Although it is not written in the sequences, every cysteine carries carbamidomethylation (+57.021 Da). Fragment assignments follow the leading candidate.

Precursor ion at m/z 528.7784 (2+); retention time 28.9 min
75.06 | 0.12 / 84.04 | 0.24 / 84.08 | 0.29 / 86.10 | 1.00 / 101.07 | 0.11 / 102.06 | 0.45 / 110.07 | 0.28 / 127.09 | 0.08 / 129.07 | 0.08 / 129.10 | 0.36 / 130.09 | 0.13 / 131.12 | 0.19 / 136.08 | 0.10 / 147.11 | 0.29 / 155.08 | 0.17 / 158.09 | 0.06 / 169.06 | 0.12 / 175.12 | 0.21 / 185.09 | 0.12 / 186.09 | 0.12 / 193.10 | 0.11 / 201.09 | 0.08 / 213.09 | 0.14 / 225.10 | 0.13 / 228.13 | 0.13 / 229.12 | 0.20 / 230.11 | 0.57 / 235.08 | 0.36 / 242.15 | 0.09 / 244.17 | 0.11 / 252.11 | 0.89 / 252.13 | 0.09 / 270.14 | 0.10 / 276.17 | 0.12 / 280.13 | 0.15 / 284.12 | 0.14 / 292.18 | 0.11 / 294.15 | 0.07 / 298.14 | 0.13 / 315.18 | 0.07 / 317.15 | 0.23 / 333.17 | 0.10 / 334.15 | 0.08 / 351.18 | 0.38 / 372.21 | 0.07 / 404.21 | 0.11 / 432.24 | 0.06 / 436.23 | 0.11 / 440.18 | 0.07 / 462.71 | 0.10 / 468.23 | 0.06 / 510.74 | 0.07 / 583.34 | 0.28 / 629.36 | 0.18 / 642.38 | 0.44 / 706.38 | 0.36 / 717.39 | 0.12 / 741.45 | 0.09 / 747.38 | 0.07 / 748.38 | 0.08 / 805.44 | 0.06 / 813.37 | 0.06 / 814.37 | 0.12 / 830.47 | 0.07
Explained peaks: 147.11 = y1 +K | 294.15 = y2 +M[Oxidation] | 706.38 = y6 | 805.44 = y7 +V | 252.11 = b2 +NH | 351.18 = b3 +V | 129.10 = y1-H2O | 130.09 = y1-NH3 | 432.24 = y4-CH4SO | 642.38 = y6-CH4SO | 235.08 = b2-NH3 | 333.17 = b3-H2O | 334.15 = b3-NH3 | 84.08 = Imm-K-NH3 | 86.10 = Imm-L/I | 110.07 = Imm-H
Shortlist:
1. NHVPITTM[Oxidation]K | almost certain
Elemental formula: C45H77N13O14S; Explained intensity: 44%; Backbone bonds with an ion: 4 of 8; Species: Mus musculus; Order not fixed by the main ion series: N1-H2, P4-T7

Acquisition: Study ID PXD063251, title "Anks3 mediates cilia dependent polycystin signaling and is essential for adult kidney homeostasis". Derived from Mus musculus. Recorded for this sample: strain: Pkd1 flox/flox; Pax8rtTA; TetOCre; material: primary kidney cell culture; extract: anti-Anks3 immunoprecipitate, 75 kDa gel band. The protease used was trypsin. Spectra from Q Exactive Plus.